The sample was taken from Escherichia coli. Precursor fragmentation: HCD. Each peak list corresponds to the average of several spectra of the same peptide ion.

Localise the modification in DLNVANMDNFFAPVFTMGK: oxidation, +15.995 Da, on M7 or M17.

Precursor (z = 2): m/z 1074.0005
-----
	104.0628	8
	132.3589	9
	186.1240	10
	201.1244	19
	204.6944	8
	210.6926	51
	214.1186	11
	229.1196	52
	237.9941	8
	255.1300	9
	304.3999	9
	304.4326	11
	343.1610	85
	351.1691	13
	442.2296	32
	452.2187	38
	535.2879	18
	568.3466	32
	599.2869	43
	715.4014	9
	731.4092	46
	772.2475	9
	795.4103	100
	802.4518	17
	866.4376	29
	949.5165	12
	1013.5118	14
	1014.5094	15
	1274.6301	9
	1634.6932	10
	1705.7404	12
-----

The modification resides on M17; written in full, DLNVANMDNFFAPVFTM[Oxidation]GK. M17 accounts for y4 at 452.2187, y5 at 599.2869 and y7 at 795.4103, which M7 cannot do.

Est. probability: 99%
Peak annotations:
795.4103: y7
343.1610: b3
229.1196: b2
731.4092: y7-CH4SO
599.2869: y5
452.2187: y4
442.2296: b4
866.4376: y8
201.1244: a2
535.2879: y5-CH4SO
802.4518: y8-CH4SO
1014.5094: y9 13C
1013.5118: y9
351.1691: y3
949.5165: y9-CH4SO
1705.7404: y15
214.1186: internal NV
186.1240: y2-H2O
1274.6301: y11